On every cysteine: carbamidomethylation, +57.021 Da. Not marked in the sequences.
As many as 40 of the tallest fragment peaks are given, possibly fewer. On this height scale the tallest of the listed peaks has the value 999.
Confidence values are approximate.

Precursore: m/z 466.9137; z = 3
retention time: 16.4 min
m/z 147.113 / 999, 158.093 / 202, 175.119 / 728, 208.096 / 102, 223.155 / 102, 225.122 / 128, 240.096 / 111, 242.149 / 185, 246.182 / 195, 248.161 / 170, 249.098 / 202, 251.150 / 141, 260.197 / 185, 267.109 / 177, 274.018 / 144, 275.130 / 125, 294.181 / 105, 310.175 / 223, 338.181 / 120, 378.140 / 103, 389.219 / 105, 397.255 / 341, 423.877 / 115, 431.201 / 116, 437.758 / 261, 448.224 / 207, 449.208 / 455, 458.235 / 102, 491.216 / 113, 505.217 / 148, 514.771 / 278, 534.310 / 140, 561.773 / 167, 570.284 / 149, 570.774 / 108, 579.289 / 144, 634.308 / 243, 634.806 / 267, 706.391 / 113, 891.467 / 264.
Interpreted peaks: y1 = 147.11, HI-28 internal = 223.16, b2-17 = 225.12, b2 = 242.15, EH-18 internal = 249.10, HI internal = 251.15, y2 = 260.20, EH internal = 267.11, y7(2+) = 389.22, y3 = 397.26, b4-17 = 491.22, y9(2+) = 514.77, y4 = 534.31, y10-18(2+) = 570.28, y10-17(2+) = 570.77, y10(2+) = 579.29, y11-18(2+) = 634.31, y11-17(2+) = 634.81, y6 = 706.39, y8 = 891.47
Interpretation: LQEHNATAHHIK
Confidence: secure, 99%
Theoretical neutral mass: 1397.7164 Da
Mass error: +2.1 ppm
Bonds covered: 9 of 11
Neutral mass: 1397.719 Da
Order not shown by the fragments: L1-Q2, T7-A8

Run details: Origin (species): Bombyx mori. Recorded for this sample: material: whole animal; time: pupa, day 3 post-pupation; stage: pupa. The proteins underwent trypsin digestion. MS/MS on Orbitrap Exploris 480, fragmentation by HCD.